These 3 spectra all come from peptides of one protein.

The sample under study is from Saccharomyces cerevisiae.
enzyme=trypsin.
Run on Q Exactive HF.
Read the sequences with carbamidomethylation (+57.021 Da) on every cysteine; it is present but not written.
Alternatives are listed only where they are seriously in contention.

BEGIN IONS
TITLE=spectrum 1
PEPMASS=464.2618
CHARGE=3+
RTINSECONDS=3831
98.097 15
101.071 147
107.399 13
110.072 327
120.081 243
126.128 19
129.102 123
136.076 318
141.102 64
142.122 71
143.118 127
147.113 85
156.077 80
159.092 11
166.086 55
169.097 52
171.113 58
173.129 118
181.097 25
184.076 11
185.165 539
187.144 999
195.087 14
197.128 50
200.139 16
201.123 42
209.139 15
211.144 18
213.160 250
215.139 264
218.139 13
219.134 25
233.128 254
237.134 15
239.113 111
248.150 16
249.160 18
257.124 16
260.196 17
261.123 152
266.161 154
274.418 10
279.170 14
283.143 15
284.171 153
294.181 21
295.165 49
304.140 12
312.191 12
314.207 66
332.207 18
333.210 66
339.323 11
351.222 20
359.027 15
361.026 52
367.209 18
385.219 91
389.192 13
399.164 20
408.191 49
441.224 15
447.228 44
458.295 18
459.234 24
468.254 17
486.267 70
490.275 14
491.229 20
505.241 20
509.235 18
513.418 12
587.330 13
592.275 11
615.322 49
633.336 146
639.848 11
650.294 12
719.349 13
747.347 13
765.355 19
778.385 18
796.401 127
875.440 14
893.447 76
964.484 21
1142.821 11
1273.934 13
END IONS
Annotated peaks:
110.072  H immonium
120.081  F immonium
129.102  y1-H2O
136.076  Y immonium
141.102  internal AP-CO
147.113  y1
169.097  internal AP
185.165  internal LV-CO
187.144  a2
197.128  b2-H2O
213.160  internal LV
215.139  b2
233.128  internal PY-CO
239.113  internal TH
261.123  internal PY
266.161  y2-H2O
284.171  y2
314.207  b3
367.209  y3-H2O
385.219  y3
408.191  internal PYF
447.228  y7 2+
468.254  y4-H2O
486.267  y4
509.235  internal PYFT
615.322  y5-H2O
633.336  y5
747.347  internal PYFTTH
778.385  y6-H2O
796.401  y6
875.440  y7-H2O
893.447  y7
964.484  y8
Top hit: TLVIAPYFTTHK (confidence 99%)

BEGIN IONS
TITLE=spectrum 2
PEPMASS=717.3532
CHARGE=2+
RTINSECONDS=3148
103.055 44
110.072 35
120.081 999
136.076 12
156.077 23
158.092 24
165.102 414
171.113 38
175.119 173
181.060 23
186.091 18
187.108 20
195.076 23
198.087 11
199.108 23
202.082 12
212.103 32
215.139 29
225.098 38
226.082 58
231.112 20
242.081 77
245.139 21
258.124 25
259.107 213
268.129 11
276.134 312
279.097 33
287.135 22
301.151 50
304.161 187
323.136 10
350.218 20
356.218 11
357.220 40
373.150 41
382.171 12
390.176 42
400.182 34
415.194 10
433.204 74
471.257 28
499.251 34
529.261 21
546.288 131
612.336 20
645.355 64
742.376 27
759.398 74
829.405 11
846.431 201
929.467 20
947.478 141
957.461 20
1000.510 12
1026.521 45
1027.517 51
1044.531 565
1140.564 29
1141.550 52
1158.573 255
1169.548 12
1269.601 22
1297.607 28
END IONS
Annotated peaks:
120.081  F immonium
158.092  y1-NH3
171.113  internal PT-CO
175.119  y1
199.108  internal PT
202.082  internal SN
212.103  internal NP
258.124  b2-H2O
259.107  b2-NH3
276.134  b2
287.135  y2-NH3
301.151  internal SNV
304.161  y2
373.150  b3-NH3
390.176  b3
400.182  internal NPTS
415.194  y3-H2O
433.204  y3
499.251  internal PTSNV
529.261  y4-NH3
546.288  y4
612.336  internal PTSNVL
645.355  y5
742.376  y6-NH3
759.398  y6
829.405  y7-NH3
846.431  y7
929.467  y8-H2O
947.478  y8
1026.521  y9-H2O
1027.517  y9-H2O 13C
1044.531  y9
1140.564  y10-H2O
1141.550  y10-NH3
1158.573  y10
1269.601  y11-NH3
Top hit: FQNPTSNVLEER (confidence 99%)

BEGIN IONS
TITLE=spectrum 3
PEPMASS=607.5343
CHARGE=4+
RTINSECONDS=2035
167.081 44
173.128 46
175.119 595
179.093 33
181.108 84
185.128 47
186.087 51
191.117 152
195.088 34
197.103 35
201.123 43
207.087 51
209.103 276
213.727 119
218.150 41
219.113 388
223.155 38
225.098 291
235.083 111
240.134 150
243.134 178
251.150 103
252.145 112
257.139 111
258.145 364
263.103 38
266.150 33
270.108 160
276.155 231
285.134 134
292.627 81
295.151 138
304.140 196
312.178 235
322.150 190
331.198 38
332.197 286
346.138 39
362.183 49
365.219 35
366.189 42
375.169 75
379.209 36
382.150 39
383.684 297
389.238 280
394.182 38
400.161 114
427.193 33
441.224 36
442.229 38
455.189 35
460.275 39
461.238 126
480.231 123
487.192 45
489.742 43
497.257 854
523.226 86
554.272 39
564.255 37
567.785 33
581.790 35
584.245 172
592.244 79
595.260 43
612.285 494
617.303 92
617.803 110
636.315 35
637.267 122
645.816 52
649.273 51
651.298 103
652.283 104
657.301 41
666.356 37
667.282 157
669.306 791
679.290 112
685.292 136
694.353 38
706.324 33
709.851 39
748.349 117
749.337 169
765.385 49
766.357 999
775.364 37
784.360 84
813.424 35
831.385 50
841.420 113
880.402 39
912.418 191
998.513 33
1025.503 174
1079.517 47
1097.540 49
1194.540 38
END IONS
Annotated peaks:
167.081  b2-H2O
173.128  internal TV-CO
175.119  y1
181.108  internal HA-CO
186.087  internal GQ
197.103  internal SH-CO
201.123  internal TV
207.087  internal SH-H2O
209.103  internal HA
223.155  internal LH-CO
225.098  internal SH
251.150  internal LH
257.139  internal HF-CO
263.103  internal FD
270.108  internal PGD
285.134  internal HF
292.627  b5 2+
295.151  y2-NH3
304.140  b3-H2O
312.178  y2
322.150  b3
366.189  y3-NH3
375.169  y7-NH3 2+
379.209  internal QLH
383.684  y7 2+
394.182  internal HAGQ
400.161  internal HFD
455.189  internal PGDNA
480.231  y4-NH3
487.192  internal SHFD
497.257  y4
581.790  b10 2+
584.245  b5
592.244  internal PGDNAH
595.260  y5-NH3
612.285  y5
617.303  b11 2+
617.803  b11 2+ 13C
645.816  b12 2+
651.298  y6-H2O
652.283  y6-NH3
657.301  a6
667.282  b6-H2O
669.306  y6
685.292  b6
709.851  b13 2+
748.349  y20 3+
749.337  y7-NH3
766.357  y7
784.360  b7
831.385  b15 2+
880.402  y8
912.418  b8
1025.503  b9
Top hit: PSHFDTVQLHAGQENPGDNAHR (confidence 99%)

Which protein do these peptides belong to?
Homocysteine/cysteine synthase (MET17, P06106).

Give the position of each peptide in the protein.
PSHFDTVQLHAGQENPGDNAHR (2-23), FQNPTSNVLEER (59-70), TLVIAPYFTTHK (387-398).

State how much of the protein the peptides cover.
The sequence coverage is 46 of 444 residues, equal to 10%.